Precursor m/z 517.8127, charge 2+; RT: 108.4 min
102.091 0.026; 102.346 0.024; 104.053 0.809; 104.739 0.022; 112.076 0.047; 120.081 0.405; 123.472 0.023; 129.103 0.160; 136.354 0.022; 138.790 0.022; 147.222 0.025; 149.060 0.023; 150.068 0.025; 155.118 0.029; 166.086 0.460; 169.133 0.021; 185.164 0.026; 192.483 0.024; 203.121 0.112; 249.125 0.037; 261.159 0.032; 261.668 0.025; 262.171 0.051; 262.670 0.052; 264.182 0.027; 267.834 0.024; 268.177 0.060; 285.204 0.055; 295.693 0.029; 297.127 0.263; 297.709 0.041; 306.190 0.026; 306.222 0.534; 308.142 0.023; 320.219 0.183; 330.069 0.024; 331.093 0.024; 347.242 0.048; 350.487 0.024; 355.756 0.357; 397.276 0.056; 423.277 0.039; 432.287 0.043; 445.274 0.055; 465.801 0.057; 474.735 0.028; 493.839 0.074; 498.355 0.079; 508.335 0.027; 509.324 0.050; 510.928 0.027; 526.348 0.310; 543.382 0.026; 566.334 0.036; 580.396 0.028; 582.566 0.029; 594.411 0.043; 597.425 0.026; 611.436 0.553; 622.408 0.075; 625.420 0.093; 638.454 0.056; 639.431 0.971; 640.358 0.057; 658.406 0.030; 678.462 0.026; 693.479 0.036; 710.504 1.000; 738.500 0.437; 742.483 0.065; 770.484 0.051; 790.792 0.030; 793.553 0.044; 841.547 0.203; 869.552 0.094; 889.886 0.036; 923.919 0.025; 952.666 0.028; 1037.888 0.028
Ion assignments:
166.086,y1+
297.127,y2+
285.204,b2+
526.348,b5+
639.431,b6+
320.219,b6++
738.500,b7+
268.177,b2-NH3+
508.335,b5-H2O+
509.324,b5-NH3+
622.408,b6-NH3+
498.355,a5+
611.436,a6+
710.504,a7+
104.053,immonium M
120.081,immonium F
Shortlist:
1. KRLGALVMF (secure, 99%)
Modified residues: none; Chemical formula: C48H83N13O10S; Calculated monoisotopic mass: 1033.6107 Da; Error: +0.2 ppm; Intensity explained: 62%; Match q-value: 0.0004; Order not fixed by the main ion series: K1-R2, L3-A5

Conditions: organism=Homo sapiens. Sample conditions: material: peripheral blood mononuclear cells; clinical group: acute myeloid leukemia; extract: HLA-bound peptides (immunoprecipitation). The spectra come from peptides that were not subjected to protease digestion. Fragmentation was done with HCD.